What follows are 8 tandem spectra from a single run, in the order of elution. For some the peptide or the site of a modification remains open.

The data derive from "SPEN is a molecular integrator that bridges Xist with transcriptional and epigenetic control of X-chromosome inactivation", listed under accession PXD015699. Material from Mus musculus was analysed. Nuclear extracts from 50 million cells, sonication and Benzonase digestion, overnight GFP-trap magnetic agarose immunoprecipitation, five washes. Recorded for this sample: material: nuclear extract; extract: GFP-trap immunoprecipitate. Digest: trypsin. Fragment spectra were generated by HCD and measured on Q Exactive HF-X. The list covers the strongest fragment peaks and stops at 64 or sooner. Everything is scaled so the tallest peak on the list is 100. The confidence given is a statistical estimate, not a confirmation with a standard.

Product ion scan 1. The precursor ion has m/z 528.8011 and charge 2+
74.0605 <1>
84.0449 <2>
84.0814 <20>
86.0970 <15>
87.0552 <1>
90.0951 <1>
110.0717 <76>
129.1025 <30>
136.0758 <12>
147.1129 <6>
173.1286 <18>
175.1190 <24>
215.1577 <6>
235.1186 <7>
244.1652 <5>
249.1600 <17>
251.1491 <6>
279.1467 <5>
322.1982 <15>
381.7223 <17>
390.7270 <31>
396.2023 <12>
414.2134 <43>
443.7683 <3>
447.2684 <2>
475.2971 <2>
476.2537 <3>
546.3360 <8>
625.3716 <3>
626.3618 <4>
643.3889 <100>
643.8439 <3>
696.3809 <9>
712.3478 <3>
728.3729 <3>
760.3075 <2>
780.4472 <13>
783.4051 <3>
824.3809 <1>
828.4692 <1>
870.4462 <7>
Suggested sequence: YIHPAATKR
Chance of being right: 98%
Calculated mass: 1055.5876 Da
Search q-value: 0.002
From protein: RING-type E3 ubiquitin-protein ligase PPIL2 (Ppil2, Q9D787)
Peak labels:
74.0605,imm T
84.0814,imm K-NH3
86.0970,imm L/I
110.0717,imm H
136.0758,imm Y
175.1190,y1+
235.1186,HP internal
249.1600,a2+
251.1491,IH internal
322.1982,y6++
381.7223,y7-H2O++
390.7270,y7++
396.2023,b3-H2O+
414.2134,b3+
447.2684,y8++
475.2971,y4+
546.3360,y5+
625.3716,y6-H2O+
626.3618,y6-NH3+
643.3889,y6+
780.4472,y7+

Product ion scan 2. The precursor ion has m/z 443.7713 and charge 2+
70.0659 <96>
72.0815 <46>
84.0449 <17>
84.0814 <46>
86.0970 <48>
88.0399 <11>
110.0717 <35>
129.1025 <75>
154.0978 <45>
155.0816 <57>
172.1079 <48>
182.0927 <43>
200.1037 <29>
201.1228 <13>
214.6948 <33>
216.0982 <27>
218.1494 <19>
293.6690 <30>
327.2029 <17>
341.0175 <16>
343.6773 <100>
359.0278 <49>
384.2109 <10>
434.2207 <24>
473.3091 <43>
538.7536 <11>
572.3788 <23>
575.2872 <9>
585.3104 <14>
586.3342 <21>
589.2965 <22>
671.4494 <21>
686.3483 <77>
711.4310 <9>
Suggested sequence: NTVVPTKK
Chance of being right: 60%
Peak labels:
70.0659,imm P
72.0815,imm V
84.0814,imm K-NH3
129.1025,y1-H2O+
216.0982,b2+
327.2029,PTK internal
473.3091,y4+
572.3788,y5+
671.4494,y6+

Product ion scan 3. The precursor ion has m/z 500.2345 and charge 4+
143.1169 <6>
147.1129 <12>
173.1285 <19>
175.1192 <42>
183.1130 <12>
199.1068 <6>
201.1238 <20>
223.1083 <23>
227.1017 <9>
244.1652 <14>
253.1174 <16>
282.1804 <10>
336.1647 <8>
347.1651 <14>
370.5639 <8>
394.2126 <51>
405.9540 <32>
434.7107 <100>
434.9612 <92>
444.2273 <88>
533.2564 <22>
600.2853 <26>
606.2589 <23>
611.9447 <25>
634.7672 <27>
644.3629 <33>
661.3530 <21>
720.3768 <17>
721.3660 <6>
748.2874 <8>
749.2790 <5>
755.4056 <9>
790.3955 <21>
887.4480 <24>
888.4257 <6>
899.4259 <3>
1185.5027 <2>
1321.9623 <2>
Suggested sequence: FDDR[+14.0157]GRGDYDGIGGRGDR
Chance of being right: 45%
Also possible: FDDRGR[+14.0157]GDYDGIGGRGDR (45%)
From protein: ATP-dependent RNA helicase DDX3X (Ddx3x, Q62167)
Peak labels (top candidate):
175.1192,y1+
347.1651,y3+
394.2126,y8++
405.9540,y15++++
434.7107,y16++++
434.9612,y16++++ isotope
533.2564,y10++
600.2853,y6-NH3+
606.2589,b10++
634.7672,b11++

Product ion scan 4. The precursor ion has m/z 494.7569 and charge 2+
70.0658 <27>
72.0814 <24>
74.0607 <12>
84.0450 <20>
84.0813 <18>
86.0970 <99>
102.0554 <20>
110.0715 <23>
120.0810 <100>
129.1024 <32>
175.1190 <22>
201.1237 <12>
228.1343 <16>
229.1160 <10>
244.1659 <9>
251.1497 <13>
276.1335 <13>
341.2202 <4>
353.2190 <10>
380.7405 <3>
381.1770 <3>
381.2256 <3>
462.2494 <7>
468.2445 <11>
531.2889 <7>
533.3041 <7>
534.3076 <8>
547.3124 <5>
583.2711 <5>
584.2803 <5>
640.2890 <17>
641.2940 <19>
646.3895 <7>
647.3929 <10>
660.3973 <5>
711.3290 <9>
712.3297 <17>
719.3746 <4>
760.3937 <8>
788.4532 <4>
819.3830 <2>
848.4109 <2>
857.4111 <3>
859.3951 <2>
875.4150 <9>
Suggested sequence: IDTQQLDR
Chance of being right: 70%
Peak labels:
74.0607,imm T
84.0450,imm Q-NH3
86.0970,imm L/I
175.1190,y1+
201.1237,a2+
229.1160,b2+
531.2889,y4+
760.3937,y6+
857.4111,y7-H2O+
875.4150,y7+

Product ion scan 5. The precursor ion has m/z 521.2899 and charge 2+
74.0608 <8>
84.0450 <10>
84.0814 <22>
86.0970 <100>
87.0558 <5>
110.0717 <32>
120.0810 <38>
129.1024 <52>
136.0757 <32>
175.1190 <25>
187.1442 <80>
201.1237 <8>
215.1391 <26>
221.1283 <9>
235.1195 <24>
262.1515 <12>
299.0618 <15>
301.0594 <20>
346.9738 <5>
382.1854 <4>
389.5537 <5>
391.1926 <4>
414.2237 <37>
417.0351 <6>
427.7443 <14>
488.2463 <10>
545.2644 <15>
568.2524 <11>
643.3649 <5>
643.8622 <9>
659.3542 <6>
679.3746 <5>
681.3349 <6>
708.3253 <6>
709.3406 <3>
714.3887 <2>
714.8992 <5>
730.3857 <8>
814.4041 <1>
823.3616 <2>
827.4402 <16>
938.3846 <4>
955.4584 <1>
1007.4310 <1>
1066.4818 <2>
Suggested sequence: TLPNKPSER
Chance of being right: 60%
Also possible: TLPADFHIK (10%)
Peak labels (top candidate):
74.0608,a1+
84.0450,imm E-H2O
84.0814,imm K-NH3
86.0970,imm L/I
87.0558,imm N
175.1190,y1+
187.1442,a2+
215.1391,b2+
391.1926,y3+
414.2237,y7++
488.2463,y4+
730.3857,y6+
827.4402,y7+

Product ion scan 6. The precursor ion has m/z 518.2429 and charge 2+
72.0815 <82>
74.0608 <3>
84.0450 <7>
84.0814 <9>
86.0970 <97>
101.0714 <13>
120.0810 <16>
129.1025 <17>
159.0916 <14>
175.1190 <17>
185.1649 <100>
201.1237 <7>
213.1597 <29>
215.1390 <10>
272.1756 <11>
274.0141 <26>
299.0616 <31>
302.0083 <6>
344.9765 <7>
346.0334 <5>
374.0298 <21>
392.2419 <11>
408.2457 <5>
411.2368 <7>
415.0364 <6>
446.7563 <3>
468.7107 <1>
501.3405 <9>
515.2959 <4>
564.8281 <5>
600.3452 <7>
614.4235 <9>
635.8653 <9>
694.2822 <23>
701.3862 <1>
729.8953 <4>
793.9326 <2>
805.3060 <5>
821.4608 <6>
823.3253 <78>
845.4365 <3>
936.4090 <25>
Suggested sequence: VLEDQM[+15.9949]ER
Chance of being right: 65%
Peak labels:
72.0815,imm V
84.0450,imm E-H2O
86.0970,imm L/I
101.0714,imm Q
175.1190,y1+
185.1649,a2+
213.1597,b2+
468.7107,y7++
694.2822,y5+
823.3253,y6+
936.4090,y7+

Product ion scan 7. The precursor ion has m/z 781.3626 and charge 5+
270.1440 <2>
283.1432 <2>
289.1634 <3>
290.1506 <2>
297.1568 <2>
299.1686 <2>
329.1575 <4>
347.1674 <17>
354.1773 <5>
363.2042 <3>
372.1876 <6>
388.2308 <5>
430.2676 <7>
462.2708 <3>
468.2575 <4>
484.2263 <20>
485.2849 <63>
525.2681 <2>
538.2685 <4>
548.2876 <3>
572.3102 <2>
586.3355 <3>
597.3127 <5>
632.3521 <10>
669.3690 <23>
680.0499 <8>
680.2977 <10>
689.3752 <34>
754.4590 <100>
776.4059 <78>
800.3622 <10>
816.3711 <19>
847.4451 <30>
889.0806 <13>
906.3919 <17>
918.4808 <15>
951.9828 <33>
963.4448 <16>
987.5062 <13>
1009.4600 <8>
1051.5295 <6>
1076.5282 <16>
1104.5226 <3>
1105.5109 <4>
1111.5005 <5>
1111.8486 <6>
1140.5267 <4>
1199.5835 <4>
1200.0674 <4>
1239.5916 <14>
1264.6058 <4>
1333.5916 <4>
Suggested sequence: no confident match

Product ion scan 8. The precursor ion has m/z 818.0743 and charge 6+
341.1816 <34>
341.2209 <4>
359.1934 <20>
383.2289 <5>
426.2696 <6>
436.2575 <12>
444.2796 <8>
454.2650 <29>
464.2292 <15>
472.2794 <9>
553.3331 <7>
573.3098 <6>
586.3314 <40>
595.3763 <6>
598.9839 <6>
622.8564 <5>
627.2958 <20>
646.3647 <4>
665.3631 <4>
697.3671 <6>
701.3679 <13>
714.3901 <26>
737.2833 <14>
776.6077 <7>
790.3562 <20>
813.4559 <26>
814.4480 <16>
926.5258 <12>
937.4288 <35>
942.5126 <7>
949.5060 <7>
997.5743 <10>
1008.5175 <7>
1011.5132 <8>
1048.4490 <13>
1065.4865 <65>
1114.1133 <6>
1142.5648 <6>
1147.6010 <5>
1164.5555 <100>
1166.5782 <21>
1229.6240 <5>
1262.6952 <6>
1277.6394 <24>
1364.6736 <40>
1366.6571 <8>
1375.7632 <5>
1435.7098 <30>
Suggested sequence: unassigned